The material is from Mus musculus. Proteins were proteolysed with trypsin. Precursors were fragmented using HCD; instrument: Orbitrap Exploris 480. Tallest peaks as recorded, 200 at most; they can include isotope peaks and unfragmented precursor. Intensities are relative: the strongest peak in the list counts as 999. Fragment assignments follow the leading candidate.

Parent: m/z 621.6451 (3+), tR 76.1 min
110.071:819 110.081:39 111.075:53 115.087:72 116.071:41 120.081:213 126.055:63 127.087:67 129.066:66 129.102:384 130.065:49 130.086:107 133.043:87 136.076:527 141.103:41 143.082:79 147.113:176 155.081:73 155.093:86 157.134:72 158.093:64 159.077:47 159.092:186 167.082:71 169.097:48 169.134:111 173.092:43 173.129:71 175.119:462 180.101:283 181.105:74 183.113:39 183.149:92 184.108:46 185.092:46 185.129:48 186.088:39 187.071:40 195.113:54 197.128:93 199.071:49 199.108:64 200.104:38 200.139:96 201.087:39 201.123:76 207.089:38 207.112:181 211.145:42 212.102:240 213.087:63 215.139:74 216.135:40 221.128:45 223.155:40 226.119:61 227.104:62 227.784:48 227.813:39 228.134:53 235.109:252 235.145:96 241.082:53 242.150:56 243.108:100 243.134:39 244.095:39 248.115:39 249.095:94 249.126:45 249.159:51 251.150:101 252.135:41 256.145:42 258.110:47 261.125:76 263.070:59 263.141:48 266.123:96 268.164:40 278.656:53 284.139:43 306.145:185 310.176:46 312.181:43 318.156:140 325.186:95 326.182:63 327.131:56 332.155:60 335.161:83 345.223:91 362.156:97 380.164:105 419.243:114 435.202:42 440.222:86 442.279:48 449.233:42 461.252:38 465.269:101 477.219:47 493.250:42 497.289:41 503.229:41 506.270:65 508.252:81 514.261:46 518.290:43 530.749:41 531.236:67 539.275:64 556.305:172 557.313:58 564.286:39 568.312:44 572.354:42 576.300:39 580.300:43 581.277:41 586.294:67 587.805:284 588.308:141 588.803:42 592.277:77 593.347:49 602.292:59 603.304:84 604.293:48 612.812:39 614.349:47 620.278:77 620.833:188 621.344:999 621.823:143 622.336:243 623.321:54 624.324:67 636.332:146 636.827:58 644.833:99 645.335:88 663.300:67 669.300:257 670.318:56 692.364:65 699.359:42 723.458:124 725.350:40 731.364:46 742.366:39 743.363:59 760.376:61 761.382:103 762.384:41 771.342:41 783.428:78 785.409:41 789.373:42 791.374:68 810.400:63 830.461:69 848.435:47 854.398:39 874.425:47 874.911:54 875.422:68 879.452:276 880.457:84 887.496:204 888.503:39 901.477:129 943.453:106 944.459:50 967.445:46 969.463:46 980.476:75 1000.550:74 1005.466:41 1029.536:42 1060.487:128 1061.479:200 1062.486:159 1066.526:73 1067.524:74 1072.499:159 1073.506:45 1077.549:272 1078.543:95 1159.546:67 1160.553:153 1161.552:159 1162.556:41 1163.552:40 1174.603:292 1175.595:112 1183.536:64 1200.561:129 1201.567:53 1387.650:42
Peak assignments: y1 = 175.12 | y3 = 435.20 | y5²⁺ = 335.16 | y7 = 879.45 | y9 = 1077.55 | y9²⁺ = 539.28 | y10 = 1174.60 | y10²⁺ = 587.81 | y11²⁺ = 636.33 | b2 = 235.11 | b3 = 306.15 | b7 = 592.28 | y1-NH3 = 158.09 | a2 = 207.11 | internal GGP = 212.10 | internal GPP = 252.14 | internal PLPHM = 576.30 | imm. H = 110.07 | imm. Y = 136.08 | imm. H+i = 111.08 | y10²⁺+i = 588.31 | y7+i = 880.46
Match: YAAATGGPPPTPLPHMER
Probability: 90%
PTMs: none | Molecular formula: C83H127N23O24S | Calculated mass: 1861.9145 Da | Matched intensity: 24% | Bonds covered: 9 of 17 | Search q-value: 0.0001 | Source protein: Transcriptional activator GLI3 (Gli3, Q61602) | Protein's organism: Mus musculus | Observed mass: 1861.913 Da
Another precursor seems to contribute: IM(ox)DPNIVGNEHYDVAR, 3+, precursor 620.30. Ions: b2 = 261.13 | y3 = 345.22 | y6 = 760.38 | y9 = 1060.49 | y10 = 1159.55